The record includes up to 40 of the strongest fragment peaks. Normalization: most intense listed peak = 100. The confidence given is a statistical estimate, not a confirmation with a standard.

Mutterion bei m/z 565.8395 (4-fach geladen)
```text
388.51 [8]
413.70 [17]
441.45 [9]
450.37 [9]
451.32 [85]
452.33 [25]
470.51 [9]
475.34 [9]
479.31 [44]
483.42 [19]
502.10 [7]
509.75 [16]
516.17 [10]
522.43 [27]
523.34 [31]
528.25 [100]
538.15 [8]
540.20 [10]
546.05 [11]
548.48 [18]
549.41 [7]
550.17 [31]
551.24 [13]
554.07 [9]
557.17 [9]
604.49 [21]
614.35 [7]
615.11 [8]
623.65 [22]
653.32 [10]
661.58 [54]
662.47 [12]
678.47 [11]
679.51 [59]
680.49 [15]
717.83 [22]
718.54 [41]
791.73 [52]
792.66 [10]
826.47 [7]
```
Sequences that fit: {"[+304.2071]-DLK[+304.2071]LENLM[+15.9949]LDK[+304.2071]": "60%", "[+304.2071]-DIK[+304.2071]LENLM[+15.9949]LDK[+304.2071]": "35%"}
Leucine and isoleucine cannot be told apart here.
Precursor neutral mass: 2259.329 Da
Annotation (best match): 451.32 y1, 452.33 y1 isotope, 470.51 y5++, 483.42 b3++, 540.20 b4++, 604.49 b5++, 614.35 y10+++, 661.58 b6++, 679.51 y3, 680.49 y3 isotope, 717.83 b7++, 791.73 b8++, 826.47 y4

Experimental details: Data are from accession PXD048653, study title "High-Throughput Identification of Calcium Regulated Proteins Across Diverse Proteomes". Sampled organism(s): Homo sapiens. The sample: strain: HEK293T; material: cell lysate, soluble fraction after heating; treatment: thermal gradient 42-62 °C (PISA); fraction: 2. Protein cleavage by trypsin. These are CID spectra acquired on Orbitrap Eclipse. Fragments were measured at unit resolution, so match them within 0.5 m/z.